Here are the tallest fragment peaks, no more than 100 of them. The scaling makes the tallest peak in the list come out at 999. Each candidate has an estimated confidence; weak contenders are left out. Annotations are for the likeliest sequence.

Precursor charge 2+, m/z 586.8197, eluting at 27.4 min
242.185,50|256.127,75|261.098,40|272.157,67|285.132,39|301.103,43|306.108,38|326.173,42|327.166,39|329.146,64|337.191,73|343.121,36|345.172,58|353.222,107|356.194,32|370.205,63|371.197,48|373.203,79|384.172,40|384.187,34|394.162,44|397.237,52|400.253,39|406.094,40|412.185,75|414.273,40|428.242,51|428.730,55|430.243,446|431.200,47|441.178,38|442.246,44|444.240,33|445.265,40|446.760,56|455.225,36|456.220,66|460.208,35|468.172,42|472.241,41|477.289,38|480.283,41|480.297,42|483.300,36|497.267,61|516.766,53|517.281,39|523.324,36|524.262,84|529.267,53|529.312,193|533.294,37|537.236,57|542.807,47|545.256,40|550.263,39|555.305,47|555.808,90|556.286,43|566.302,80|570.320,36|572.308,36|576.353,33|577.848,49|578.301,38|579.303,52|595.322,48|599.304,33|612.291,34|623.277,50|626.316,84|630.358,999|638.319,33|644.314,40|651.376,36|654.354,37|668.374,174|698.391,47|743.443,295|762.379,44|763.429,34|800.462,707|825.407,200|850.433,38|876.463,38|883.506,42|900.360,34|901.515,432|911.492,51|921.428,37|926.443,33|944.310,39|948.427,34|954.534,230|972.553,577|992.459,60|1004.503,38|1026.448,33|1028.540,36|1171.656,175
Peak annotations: 430.243 [y4], 529.312 [y5 +V], 630.358 [y6 +T], 743.443 [y7 +L], 800.462 [y8 +G], 901.515 [y9 +T], 972.553 [y10 +A], 883.506 [y9-H2O], 954.534 [y10-H2O], 412.185 [b5-H2O], 626.316 [b7-H2O], 578.301 [precursor-NH3^2+]
Ranked matches: {"AEATGLTVPGTR": "almost certain, 99%"}
Modifications: none
Molecular formula: C49H85N15O18
Monoisotopic mass: 1171.6197 Da
Mass error: +4.4 ppm
Bonds covered: 7 of 11
Protein's organism: Caulobacter vibrioides
Order not fixed by the main ion series: A1-E2, P9-R12

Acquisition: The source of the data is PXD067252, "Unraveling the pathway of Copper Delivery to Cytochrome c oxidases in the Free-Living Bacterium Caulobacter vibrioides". This one is from Caulobacter vibrioides NA1000. Conditions of this sample: strain: NA1000; material: whole cells. Enzyme: trypsin. What were the spectra measured on? timsTOF Pro.